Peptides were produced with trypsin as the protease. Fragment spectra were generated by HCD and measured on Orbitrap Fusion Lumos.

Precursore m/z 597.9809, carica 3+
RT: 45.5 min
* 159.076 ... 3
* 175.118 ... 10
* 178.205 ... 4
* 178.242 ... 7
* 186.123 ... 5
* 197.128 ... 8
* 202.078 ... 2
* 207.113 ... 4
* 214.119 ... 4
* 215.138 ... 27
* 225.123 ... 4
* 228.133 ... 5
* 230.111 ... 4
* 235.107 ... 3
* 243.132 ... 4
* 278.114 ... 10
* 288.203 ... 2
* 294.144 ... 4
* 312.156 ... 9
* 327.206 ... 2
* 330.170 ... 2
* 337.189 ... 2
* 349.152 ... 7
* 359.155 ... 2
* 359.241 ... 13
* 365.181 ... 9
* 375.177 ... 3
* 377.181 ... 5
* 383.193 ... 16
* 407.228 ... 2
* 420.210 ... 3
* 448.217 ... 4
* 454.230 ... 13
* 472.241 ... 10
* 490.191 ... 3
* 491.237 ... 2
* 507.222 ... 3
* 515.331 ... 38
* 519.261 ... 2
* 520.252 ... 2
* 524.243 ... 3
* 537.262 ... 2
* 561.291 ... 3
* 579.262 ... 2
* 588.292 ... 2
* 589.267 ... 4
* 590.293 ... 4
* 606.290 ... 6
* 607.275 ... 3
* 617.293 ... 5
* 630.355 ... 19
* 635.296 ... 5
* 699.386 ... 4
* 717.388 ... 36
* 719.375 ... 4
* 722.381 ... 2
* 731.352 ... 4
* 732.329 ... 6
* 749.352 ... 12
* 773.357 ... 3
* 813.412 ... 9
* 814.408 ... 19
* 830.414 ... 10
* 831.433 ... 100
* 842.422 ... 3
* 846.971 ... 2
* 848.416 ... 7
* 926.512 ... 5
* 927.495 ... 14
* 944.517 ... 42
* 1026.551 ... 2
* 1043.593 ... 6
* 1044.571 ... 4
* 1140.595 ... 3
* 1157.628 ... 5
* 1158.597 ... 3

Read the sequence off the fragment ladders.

With m/z 597.9809 and charge 3+, the precursor has a neutral mass of 1790.921 Da.

Starting from water plus a proton (19.018), the y series reads from the C-terminus:
y1 175.118: +156.100 = R
y2 288.203: +113.085 = L/I
y3 359.241: +71.038 = A
y? 515.331: +156.090 = a gap, perhaps R, or G + V
y? 630.355: +115.024 = D
y? 717.388: +87.033 = S
y? 831.433: +114.045 = N
y? 944.517: +113.084 = L/I
y? 1043.593: +99.076 = V
y? 1157.628: +114.035 = N
MH+ - last y ion: 634.30 = a stretch of undetermined residues

b series, read from the N-terminus, starting from a proton (1.007):
b2 243.132: +242.125 = a gap, perhaps E + L/I, or K + N
b3 330.170: +87.038 = S
b5 472.241: +142.071 = possibly A + A
b6 635.296: +163.055 = Y
b7 749.352: +114.056 = N
b8 848.416: +99.064 = V

These steps get as far as [242.125 Da]S[142.071 Da]YNVLNSD[156.090 Da]ALR, leaving the gaps open. I and L are not distinguished.

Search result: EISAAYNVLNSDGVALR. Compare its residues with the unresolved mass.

Gap 242.125 -> EI (242.127)
Gap 142.071 -> AA (142.074)
Gap 156.090 -> GV (156.090)
Total: 1790.916 Da calculated, 1790.921 Da from the precursor.

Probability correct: 0.99
Ions assigned:
- 159.076: internal SA
- 175.118: y1
- 186.123: internal NV-CO
- 207.113: internal AY-CO
- 214.119: internal NV
- 215.138: a2
- 225.123: b2-H2O
- 228.133: internal LN
- 235.107: internal AY
- 243.132: b2
- 278.114: internal YN
- 288.203: y2
- 312.156: b3-H2O
- 327.206: internal NVL
- 330.170: b3
- 349.152: internal AYN
- 359.155: internal SDGV
- 359.241: y3
- 377.181: internal YNV
- 383.193: b4-H2O
- 448.217: internal AYNV
- 454.230: b5-H2O
- 472.241: b5
- 515.331: y5
- 617.293: b6-H2O
- 630.355: y6
- 635.296: b6
- 699.386: y7-H2O
- 717.388: y7
- 732.329: b7-NH3
- 749.352: b7
- 813.412: y8-H2O
- 814.408: y8-NH3
- 830.414: b8-H2O
- 831.433: y8
- 848.416: b8
- 926.512: y9-H2O
- 927.495: y9-NH3
- 944.517: y9
- 1026.551: y10-NH3
- 1043.593: y10
- 1140.595: y11-NH3
- 1157.628: y11